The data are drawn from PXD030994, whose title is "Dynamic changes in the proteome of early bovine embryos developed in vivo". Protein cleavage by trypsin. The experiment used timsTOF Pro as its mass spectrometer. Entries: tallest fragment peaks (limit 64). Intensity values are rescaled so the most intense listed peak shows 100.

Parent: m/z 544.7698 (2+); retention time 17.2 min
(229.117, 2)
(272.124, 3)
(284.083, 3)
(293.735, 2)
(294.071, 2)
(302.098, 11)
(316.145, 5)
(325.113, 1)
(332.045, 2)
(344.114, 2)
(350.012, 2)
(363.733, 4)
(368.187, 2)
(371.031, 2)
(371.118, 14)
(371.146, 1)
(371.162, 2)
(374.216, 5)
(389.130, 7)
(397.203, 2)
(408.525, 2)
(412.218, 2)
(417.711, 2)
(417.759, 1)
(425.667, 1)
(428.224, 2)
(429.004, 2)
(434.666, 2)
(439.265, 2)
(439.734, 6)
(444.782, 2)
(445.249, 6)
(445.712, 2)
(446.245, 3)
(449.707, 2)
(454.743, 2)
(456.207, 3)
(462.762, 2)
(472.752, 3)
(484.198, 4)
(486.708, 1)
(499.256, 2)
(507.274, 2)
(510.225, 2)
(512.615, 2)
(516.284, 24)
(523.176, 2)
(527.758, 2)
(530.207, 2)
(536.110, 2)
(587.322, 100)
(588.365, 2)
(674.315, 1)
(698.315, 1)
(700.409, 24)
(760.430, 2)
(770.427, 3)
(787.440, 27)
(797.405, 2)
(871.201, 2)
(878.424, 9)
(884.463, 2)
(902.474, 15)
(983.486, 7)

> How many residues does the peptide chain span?
11 residues.

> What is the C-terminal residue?
R, arginine.

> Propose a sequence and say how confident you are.
DADSIAAAQAR
Chance of being right: 0.99
Lower-ranked matches: none

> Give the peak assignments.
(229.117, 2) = ?
(272.124, 3) = ?
(284.083, 3) = b_3-H2O
(293.735, 2) = ?
(294.071, 2) = ?
(302.098, 11) = b_3
(316.145, 5) = ?
(325.113, 1) = ?
(332.045, 2) = ?
(344.114, 2) = ?
(350.012, 2) = ?
(363.733, 4) = ?
(368.187, 2) = ?
(371.031, 2) = ?
(371.118, 14) = b_4-H2O
(371.146, 1) = ?
(371.162, 2) = ?
(374.216, 5) = y_3
(389.130, 7) = b_4
(397.203, 2) = ?
(408.525, 2) = ?
(412.218, 2) = ?
(417.711, 2) = ?
(417.759, 1) = ?
(425.667, 1) = ?
(428.224, 2) = y_4-NH3
(429.004, 2) = ?
(434.666, 2) = ?
(439.265, 2) = ?
(439.734, 6) = ?
(444.782, 2) = ?
(445.249, 6) = y_4
(445.712, 2) = ?
(446.245, 3) = ?
(449.707, 2) = ?
(454.743, 2) = ?
(456.207, 3) = ?
(462.762, 2) = ?
(472.752, 3) = ?
(484.198, 4) = b_5-H2O
(486.708, 1) = ?
(499.256, 2) = y_5-NH3
(507.274, 2) = ?
(510.225, 2) = ?
(512.615, 2) = ?
(516.284, 24) = y_5
(523.176, 2) = ?
(527.758, 2) = ?
(530.207, 2) = ?
(536.110, 2) = ?
(587.322, 100) = y_6
(588.365, 2) = ?
(674.315, 1) = ?
(698.315, 1) = ?
(700.409, 24) = y_7
(760.430, 2) = ?
(770.427, 3) = y_8-NH3
(787.440, 27) = y_8
(797.405, 2) = ?
(871.201, 2) = ?
(878.424, 9) = ?
(884.463, 2) = y_9-H2O
(902.474, 15) = y_9
(983.486, 7) = ?

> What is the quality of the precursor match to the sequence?
Since the calculated m/z is 544.7702, the error works out to -0.7 ppm.

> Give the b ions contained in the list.
b3 and b4.

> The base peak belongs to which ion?
The peak at m/z 587.322 is assigned to y_6, which represents the last 6 residues (AAAQAR), charge 1+.